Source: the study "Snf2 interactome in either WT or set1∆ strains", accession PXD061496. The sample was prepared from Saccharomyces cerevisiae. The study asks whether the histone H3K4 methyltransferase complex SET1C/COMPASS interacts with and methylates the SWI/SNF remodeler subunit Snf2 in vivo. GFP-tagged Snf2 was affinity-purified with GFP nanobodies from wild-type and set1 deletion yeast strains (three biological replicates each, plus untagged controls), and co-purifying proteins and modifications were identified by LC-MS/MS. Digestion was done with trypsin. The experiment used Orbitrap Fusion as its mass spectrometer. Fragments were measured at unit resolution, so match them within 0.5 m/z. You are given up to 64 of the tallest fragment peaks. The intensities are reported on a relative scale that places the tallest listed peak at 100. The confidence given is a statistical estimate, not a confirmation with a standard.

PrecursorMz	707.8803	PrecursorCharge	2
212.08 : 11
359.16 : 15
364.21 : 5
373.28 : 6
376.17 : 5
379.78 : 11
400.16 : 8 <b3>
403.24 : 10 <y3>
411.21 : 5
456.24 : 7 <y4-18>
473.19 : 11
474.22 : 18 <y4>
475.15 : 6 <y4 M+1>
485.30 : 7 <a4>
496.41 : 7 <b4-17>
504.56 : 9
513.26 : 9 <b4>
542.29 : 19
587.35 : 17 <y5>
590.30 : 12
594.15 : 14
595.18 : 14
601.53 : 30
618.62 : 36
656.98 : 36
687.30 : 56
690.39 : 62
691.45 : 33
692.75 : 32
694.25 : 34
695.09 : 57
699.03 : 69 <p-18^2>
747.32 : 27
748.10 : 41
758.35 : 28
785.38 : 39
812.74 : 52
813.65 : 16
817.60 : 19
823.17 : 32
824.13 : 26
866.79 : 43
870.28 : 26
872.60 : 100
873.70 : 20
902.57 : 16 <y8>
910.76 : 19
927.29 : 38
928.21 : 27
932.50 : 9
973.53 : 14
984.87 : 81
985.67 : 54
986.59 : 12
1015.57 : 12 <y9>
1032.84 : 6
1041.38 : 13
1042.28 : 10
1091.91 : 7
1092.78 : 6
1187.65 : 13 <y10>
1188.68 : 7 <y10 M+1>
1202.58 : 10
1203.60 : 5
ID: NLD(cam)LDSIIAEVR
Match probability: 40%